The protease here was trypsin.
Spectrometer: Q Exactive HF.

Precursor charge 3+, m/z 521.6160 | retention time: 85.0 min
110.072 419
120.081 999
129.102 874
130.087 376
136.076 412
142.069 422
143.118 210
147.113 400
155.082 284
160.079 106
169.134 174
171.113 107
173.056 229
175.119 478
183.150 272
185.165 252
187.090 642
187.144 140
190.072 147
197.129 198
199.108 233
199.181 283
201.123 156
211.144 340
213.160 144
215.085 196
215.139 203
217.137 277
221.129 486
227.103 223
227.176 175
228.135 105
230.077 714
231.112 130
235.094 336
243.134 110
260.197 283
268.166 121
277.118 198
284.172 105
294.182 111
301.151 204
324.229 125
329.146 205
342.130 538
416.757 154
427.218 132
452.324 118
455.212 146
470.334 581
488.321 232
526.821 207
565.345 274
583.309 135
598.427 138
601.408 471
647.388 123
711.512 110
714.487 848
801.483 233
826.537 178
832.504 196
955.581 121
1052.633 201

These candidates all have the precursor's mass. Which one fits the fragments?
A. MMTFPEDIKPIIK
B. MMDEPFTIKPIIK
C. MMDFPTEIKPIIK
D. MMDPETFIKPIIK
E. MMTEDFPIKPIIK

Option A. Totals of matched b and y ions: 10 for A, 6 for B, 6 for C, 6 for D and 6 for E.

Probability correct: 99%
Explained peaks:
mz,ion
147.113,y1 +K
260.197,y2 +I
187.144,y3^2+ +I
470.334,y4 +P
598.427,y5 +K
711.512,y6 +I
826.537,y7 +D
955.581,y8 +E
1052.633,y9 +P
526.821,y9^2+
129.102,y1-18
130.087,y1-17
452.324,y4-18
235.094,a2
324.229,internal PII
342.130,internal PED
455.212,internal PEDI
583.309,internal PEDIK
120.081,Imm-F